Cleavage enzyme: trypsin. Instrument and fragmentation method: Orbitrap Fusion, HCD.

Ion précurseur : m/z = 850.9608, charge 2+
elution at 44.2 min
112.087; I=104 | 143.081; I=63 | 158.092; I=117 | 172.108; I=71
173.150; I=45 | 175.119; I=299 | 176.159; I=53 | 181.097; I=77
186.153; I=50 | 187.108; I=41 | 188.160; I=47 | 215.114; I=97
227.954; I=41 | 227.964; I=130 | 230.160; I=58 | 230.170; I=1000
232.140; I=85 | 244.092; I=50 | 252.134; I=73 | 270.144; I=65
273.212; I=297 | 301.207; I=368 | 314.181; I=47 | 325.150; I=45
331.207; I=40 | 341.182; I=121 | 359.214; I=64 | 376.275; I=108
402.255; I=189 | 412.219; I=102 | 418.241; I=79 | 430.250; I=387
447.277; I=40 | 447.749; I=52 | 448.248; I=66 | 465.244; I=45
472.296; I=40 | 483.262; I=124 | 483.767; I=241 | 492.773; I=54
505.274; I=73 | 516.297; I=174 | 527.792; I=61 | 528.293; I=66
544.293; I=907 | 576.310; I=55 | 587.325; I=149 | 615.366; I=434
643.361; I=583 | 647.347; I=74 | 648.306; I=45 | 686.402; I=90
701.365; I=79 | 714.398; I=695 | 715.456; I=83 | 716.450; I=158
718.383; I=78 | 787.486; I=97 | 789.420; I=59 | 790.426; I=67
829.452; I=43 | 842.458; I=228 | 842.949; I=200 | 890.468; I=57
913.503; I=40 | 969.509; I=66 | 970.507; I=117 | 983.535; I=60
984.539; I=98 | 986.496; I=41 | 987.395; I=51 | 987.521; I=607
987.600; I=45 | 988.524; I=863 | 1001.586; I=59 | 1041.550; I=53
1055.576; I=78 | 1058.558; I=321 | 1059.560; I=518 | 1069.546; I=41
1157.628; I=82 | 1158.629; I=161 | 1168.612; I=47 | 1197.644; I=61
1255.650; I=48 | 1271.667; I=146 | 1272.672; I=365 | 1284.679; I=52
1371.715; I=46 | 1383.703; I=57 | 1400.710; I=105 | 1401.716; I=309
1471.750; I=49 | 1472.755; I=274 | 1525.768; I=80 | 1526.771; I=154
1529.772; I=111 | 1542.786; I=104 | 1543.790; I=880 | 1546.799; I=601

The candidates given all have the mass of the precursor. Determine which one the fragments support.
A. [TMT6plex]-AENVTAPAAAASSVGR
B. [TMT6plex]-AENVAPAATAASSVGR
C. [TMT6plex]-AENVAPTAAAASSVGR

C, sequence [TMT6plex]-AENVAPTAAAASSVGR. Matched b and y fragment ions: 19 for A, 19 for B and 21 for C.

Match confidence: 99%
Ions assigned:
175.119 y1
232.140 y2
331.207 y3
418.241 y4
505.274 y5
576.310 y6
647.347 y7
718.383 y8
789.420 y9
890.468 y10
987.521 y11
1058.558 y12
1157.628 y13
1271.667 y14
1400.710 y15
301.207 b1
430.250 b2
544.293 b3
643.361 b4
714.398 b5
983.535 b8
158.092 y1-17
215.114 y2-17
314.181 y3-17
969.509 y11-18
273.212 a1
402.255 a2
516.297 a3
615.366 a4
686.402 a5
143.081 int(AA)
187.108 int(SV)
244.092 int(EN)
252.134 int(APT-18)
270.144 int(APT)
341.182 int(APTA)
412.219 int(PTAAA)
112.087 imm. R-17
230.170 tag ion